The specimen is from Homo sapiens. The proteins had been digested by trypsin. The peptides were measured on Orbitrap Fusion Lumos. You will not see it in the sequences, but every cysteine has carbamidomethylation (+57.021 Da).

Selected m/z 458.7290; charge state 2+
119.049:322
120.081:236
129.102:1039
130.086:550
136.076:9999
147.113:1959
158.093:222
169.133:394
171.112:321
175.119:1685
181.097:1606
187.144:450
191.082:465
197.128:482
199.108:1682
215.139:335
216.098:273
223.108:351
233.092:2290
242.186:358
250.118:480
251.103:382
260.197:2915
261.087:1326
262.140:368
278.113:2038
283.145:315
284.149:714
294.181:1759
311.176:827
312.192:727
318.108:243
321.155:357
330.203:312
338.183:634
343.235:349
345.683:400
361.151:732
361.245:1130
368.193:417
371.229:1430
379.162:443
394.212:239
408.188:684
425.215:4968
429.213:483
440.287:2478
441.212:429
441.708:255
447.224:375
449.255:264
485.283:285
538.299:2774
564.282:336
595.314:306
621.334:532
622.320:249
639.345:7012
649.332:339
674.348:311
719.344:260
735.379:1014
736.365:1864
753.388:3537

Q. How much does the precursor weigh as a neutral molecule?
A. Taking the proton mass 1.00728 off the m/z and then multiplying by 2 gives 915.443 Da.

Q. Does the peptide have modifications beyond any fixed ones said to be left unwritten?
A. No modifications to list.

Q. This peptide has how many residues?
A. Residues: 7.

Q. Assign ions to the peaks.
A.
mz,ion
136.076,imm(Y)
639.345,y5
425.215,y3
753.388,y6
538.299,y4
233.092,SY-18 internal
278.113,b2
736.365,y6-17
175.119,y1
261.087,b2-17
735.379,y6-18
361.151,b3-18
408.188,y3-17
338.183,y2
621.334,y5-18
197.128,TI-18 internal
250.118,a2
187.144,TI-28 internal
379.162,b3
368.193,y6-18^2
251.103,SY internal
321.155,y2-17
223.108,SY-28 internal
215.139,TI internal
216.098,NT internal
622.320,y5-17
158.093,y1-17

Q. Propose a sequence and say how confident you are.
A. YNTISYR
Confidence: high, 99%

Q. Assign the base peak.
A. m/z 136.076 = imm(Y); the immonium ion of tyrosine.

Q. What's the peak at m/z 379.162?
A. The peak at m/z 379.162 is b3: the first 3 residues (YNT), charge 1+.

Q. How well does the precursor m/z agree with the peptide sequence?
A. That is an error of -1.7 ppm, since the calculated m/z is 458.7298.